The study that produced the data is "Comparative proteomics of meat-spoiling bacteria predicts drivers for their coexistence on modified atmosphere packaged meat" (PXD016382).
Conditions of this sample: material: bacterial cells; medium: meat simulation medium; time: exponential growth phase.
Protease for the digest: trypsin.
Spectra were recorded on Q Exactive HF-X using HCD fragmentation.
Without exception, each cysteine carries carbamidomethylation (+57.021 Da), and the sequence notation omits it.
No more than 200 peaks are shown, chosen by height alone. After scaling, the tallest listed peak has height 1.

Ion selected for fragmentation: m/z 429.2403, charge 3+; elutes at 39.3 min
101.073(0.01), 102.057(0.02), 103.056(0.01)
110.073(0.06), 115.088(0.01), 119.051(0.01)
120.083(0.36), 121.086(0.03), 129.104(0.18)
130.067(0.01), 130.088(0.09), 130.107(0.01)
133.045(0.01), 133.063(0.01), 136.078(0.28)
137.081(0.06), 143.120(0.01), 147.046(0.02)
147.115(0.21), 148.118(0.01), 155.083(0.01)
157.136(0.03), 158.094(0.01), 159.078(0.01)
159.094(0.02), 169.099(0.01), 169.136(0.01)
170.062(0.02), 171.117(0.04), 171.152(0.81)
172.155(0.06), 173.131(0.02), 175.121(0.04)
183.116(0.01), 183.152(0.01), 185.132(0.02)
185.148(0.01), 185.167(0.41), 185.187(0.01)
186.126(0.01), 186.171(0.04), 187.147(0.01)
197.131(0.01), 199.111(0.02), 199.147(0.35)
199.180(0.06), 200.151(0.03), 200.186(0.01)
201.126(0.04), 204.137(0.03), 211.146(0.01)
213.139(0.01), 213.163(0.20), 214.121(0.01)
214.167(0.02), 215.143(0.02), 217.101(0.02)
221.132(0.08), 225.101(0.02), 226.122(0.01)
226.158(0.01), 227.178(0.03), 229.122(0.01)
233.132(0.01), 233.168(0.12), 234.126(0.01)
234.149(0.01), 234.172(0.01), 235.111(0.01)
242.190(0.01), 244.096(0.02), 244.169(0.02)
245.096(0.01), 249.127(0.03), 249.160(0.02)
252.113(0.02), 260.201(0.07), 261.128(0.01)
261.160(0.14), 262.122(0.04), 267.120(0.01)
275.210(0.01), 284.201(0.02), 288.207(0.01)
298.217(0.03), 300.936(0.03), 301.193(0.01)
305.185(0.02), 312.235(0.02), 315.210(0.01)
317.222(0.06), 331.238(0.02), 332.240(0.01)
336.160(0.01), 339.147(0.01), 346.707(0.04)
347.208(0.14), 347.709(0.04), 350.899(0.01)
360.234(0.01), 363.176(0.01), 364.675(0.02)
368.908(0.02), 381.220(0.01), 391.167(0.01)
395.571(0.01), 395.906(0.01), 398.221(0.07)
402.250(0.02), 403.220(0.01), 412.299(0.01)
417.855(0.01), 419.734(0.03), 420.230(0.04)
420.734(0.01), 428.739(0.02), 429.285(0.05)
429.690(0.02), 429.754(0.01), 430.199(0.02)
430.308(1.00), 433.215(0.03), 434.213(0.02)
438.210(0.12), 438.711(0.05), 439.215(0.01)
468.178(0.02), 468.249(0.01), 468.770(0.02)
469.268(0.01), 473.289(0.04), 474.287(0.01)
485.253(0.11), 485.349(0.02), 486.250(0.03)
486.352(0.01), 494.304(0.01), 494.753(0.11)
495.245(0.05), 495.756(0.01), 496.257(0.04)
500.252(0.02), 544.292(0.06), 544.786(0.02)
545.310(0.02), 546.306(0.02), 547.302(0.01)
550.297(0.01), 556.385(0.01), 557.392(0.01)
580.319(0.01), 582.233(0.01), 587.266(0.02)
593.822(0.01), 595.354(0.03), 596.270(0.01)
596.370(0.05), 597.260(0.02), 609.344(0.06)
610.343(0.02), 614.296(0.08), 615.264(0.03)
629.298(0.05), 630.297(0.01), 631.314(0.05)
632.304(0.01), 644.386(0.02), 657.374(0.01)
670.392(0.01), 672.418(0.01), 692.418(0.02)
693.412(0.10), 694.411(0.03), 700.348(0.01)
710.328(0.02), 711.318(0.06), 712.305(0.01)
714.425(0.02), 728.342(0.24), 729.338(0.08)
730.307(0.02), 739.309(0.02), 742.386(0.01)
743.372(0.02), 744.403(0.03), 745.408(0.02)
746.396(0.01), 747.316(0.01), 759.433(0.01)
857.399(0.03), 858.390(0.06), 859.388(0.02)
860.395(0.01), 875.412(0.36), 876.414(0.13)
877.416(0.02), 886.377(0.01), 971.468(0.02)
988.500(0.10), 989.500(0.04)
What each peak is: 102.057 [Imm-E] | 110.073 [Imm-H] | 120.083 [Imm-F] | 121.086 [Imm-F+i] | 129.104 [y1-18] | 130.088 [y1-17] | 130.107 [y1-18+i] | 147.115 [y1] | 148.118 [y1+i] | 171.152 [a2] | 172.155 [a2+i] | 185.167 [int(VL-28)] | 186.171 [int(VL-28)+i] | 199.147 [b2] | 200.151 [b2+i] | 213.163 [int(VL)] | 214.167 [int(VL)+i] | 225.101 [int(SH)] | 234.126 [y4-18^2] | 244.096 [int(NE)] | 252.113 [int(HN)] | 261.160 [y2] | 262.122 [int(FN)] | 298.217 [b3] | 312.235 [int(VVL)] | 339.147 [int(SHN)] | 360.234 [int(VLF)] | 364.675 [y6^2] | 391.167 [int(FNE)] | 398.221 [y3] | 438.210 [y7^2] | 438.711 [y7^2+i] | 439.215 [y7^2+2i] | 485.253 [y4] | 494.753 [y8^2] | 544.292 [y9^2] | 593.822 [y10^2] | 614.296 [y5] | 672.418 [b6] | 710.328 [y6-18] | 711.318 [y6-17] | 728.342 [y6] | 857.399 [y7-18] | 858.390 [y7-17] | 859.388 [y7-17+i] | 860.395 [y7-17+2i] | 875.412 [y7] | 876.414 [y7+i] | 877.416 [y7+2i] | 971.468 [y8-17] | 988.500 [y8] | 989.500 [y8+i]
Suggested sequence: VVVLFNESHNK (firm)
PTMs: none
Elemental formula: C58H92N16O17
Theoretical neutral mass: 1284.6826 Da
Explained intensity: 52%
From protein: Nitroreductase family protein (RAK27_17615, A0AAW9JVB8)
Residues whose order the peaks leave open: none